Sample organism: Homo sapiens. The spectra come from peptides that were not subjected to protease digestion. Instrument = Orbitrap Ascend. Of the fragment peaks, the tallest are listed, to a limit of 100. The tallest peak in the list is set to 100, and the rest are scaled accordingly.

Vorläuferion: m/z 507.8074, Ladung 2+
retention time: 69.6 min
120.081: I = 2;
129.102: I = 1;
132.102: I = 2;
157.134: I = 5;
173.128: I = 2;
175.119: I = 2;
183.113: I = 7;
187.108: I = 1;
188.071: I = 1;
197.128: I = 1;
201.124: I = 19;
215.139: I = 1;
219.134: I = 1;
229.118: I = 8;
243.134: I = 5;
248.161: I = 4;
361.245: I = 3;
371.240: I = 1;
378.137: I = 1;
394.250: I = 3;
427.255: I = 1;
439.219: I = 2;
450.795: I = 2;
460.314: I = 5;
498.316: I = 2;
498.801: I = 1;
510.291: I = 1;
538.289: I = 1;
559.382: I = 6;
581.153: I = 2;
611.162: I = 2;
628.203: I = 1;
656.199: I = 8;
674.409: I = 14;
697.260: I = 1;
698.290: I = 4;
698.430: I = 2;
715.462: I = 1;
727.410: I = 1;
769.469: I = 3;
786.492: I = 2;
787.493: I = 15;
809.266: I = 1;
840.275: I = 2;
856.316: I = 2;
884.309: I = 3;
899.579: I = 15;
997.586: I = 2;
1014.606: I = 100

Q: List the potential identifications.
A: DLASIARLR
Reliability: very high, 99%

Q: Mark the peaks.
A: 175.119 [y1] | 201.124 [a2] | 229.118 [b2] | 498.316 [y4-NH3] | 498.801 [precursor-H2O²⁺] | 698.430 [y6-NH3] | 715.462 [y6] | 727.410 [b7] | 769.469 [y7-NH3] | 786.492 [y7] | 899.579 [y8] | 1014.606 [precursor]

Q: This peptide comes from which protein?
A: Thrombospondin-1 (THBS1, P07996), residues 190 to 198.

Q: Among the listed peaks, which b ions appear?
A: b2 and b7.